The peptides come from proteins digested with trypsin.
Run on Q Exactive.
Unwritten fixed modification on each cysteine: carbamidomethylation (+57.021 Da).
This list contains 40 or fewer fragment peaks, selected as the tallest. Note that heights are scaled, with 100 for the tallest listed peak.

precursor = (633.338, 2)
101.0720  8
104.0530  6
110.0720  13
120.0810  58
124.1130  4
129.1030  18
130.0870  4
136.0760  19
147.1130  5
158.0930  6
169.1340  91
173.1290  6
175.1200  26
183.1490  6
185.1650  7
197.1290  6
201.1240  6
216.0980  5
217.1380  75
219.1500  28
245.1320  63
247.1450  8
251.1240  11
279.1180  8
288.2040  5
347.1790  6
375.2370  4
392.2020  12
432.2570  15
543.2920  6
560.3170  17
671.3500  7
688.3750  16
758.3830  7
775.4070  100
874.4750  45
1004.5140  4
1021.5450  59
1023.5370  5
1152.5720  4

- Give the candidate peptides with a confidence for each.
  LMFVSQQGSIR
ID confidence: near certain
Competing matches: none close

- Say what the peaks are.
  175.12 [y1], 288.20 [y2], 375.24 [y3], 432.26 [y4], 560.32 [y5], 688.38 [y6], 775.41 [y7], 874.48 [y8], 1021.55 [y9], 245.13 [b2], 392.20 [b3], 158.09 [y1-NH3], 543.29 [y5-NH3], 671.35 [y6-NH3], 758.38 [y7-NH3], 1004.51 [y9-NH3], 217.14 [a2], 173.13 [SI-CO internal], 201.12 [SI internal], 216.10 [SQ internal], 219.15 [FV-CO internal], 247.15 [FV internal], 251.12 [MF-CO internal], 279.12 [MF internal], 101.07 [imm. Q], 104.05 [imm. M], 120.08 [imm. F]

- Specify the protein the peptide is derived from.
  E3 ubiquitin-protein ligase TOM1-like (B11B22.010, Q9P4Z1), residues 3156 to 3166.

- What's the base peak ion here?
  Assignment for m/z 775.4070: y7, i.e. the last 7 residues (SQQGSIR), charge 1+.